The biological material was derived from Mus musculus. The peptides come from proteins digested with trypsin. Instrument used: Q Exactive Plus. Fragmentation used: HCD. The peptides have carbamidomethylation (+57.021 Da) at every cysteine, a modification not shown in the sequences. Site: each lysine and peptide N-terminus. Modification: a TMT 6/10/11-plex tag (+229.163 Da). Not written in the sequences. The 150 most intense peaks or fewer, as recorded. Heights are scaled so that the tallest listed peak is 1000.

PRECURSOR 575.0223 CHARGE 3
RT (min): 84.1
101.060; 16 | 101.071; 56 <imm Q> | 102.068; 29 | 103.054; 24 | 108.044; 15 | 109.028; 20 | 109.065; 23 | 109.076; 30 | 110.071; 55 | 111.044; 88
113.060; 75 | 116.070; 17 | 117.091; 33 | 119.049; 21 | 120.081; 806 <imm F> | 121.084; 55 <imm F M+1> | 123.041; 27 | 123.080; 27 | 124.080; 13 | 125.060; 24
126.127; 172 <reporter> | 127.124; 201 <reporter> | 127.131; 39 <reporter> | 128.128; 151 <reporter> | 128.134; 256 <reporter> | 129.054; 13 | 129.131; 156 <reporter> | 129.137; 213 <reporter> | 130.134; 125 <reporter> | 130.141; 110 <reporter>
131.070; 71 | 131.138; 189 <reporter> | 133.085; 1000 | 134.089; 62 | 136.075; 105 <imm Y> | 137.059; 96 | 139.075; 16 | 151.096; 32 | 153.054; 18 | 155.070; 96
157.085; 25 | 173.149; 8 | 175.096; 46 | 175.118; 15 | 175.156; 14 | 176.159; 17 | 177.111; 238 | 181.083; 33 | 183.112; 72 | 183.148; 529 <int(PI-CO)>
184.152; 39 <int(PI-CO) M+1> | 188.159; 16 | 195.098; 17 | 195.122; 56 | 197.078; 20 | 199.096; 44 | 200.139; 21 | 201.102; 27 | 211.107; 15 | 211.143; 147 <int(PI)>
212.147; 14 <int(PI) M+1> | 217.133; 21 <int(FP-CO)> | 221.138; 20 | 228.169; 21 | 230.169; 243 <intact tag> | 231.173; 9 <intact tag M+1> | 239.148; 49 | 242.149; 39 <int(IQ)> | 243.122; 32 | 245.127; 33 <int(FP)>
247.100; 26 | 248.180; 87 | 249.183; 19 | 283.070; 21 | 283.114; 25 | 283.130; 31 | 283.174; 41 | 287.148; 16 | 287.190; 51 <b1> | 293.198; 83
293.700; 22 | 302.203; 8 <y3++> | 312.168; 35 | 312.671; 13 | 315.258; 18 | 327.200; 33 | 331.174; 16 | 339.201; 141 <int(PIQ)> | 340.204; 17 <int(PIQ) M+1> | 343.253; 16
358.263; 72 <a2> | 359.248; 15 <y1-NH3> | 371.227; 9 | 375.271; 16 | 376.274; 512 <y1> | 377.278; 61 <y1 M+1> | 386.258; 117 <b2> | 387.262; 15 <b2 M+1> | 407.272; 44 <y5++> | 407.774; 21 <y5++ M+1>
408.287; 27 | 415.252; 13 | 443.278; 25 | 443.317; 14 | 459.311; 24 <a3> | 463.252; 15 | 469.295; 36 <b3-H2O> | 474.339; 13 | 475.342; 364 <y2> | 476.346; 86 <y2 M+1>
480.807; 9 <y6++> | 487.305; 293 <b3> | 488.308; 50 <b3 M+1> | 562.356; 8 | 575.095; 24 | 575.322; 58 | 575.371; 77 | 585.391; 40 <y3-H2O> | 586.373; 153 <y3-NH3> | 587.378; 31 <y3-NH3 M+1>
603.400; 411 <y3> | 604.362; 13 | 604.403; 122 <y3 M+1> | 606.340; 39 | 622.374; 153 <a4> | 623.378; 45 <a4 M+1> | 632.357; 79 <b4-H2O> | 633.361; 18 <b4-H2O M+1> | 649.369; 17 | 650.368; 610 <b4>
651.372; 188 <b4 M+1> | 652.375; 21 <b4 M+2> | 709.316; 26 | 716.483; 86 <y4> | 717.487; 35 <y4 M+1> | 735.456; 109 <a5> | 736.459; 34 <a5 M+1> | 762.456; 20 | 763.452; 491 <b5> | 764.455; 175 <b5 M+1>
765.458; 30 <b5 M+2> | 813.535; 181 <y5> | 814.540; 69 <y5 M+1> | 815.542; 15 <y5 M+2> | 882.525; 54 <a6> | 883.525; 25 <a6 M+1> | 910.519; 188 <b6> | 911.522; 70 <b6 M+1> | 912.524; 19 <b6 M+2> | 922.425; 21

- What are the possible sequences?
  GVTYLFPIQVK
Confidence: almost certain

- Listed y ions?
  y1, y2, y3, y4, y5 and y6.